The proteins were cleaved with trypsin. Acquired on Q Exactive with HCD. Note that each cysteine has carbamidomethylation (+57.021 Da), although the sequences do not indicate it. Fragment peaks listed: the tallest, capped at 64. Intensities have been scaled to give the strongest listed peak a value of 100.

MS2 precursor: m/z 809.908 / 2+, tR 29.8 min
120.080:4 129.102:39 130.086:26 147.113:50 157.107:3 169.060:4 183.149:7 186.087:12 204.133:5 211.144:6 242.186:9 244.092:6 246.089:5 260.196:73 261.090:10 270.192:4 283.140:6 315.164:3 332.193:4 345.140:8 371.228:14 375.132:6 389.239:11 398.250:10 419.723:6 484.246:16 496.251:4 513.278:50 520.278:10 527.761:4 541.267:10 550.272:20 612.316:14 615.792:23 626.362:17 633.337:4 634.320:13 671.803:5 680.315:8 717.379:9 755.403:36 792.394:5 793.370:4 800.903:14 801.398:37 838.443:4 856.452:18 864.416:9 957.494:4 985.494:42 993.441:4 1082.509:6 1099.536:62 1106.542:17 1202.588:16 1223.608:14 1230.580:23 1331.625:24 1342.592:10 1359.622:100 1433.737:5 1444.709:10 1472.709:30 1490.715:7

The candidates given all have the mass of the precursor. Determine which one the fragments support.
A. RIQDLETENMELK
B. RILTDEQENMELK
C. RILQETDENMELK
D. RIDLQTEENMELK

Final answer: A, RIQDLETENMELK.

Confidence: 99%
Annotation: 129.102 = y1-H2O+ | 130.086 = y1-NH3+ | 147.113 = y1+ | 242.186 = y2-H2O+ | 244.092 = int(QD) | 246.089 = int(NM) | 260.196 = y2+ | 261.090 = int(ME) | 270.192 = b2+ | 345.140 = int(TEN) | 371.228 = y3-H2O+ | 375.132 = int(ENM) | 389.239 = y3+ | 398.250 = b3+ | 419.723 = b7-H2O++ | 484.246 = b8-H2O++ | 496.251 = b4-NH3+ | 513.278 = b4+ | 520.278 = y4+ | 541.267 = b9-H2O++ | 550.272 = b9++ | 615.792 = b10++ | 626.362 = b5+ | 634.320 = y5+ | 671.803 = b11-NH3++ | 680.315 = b11++ | 755.403 = b6+ | 800.903 = precursor-H2O++ | 801.398 = precursor-NH3++ | 838.443 = b7-H2O+ | 856.452 = b7+ | 864.416 = y7+ | 957.494 = a8+ | 985.494 = b8+ | 1082.509 = b9-NH3+ | 1099.536 = b9+ | 1106.542 = y9+ | 1202.588 = a10+ | 1230.580 = b10+ | 1331.625 = y11-H2O+ | 1342.592 = b11-NH3+ | 1359.622 = b11+ | 1444.709 = y12-H2O+ | 1472.709 = b12+